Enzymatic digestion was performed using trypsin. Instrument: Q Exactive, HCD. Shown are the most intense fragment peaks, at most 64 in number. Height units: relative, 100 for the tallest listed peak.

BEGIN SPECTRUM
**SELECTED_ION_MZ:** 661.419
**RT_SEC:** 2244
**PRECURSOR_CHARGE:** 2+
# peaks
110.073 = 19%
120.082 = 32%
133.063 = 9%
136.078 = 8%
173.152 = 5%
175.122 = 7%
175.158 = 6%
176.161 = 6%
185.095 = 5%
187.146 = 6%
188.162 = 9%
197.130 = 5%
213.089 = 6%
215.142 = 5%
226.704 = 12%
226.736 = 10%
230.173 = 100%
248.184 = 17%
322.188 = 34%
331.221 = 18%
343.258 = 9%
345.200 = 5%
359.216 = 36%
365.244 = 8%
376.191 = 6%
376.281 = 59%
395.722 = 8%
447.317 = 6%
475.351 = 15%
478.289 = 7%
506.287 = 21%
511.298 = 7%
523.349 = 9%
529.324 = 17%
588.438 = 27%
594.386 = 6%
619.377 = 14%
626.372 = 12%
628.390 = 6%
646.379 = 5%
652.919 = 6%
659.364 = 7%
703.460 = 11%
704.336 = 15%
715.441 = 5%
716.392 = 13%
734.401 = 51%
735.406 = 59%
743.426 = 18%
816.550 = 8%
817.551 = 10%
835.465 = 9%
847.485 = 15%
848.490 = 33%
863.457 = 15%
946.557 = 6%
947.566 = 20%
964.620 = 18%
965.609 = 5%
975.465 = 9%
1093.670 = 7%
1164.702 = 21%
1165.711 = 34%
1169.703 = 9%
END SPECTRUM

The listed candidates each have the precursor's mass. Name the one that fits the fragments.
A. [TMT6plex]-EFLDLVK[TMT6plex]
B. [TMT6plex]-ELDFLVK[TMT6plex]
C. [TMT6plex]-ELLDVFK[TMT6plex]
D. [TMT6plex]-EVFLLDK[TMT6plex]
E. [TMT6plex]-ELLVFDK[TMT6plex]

Choose A, [TMT6plex]-EFLDLVK[TMT6plex]. Count the b and y ions that match: 11 for A, 7 for B, 4 for C, 3 for D and 3 for E.

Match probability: 0.99
Peak annotations:
imm(F): 120.082
tag ion: 230.173
a1: 331.221
b1: 359.216
internal-FLD: 376.191
y1: 376.281
y2: 475.351
a2: 478.289
b2: 506.287
y3: 588.438
b3: 619.377
y4: 703.460
b4-H2O: 716.392
b4: 734.401
y5: 816.550
b5: 847.485
b6: 946.557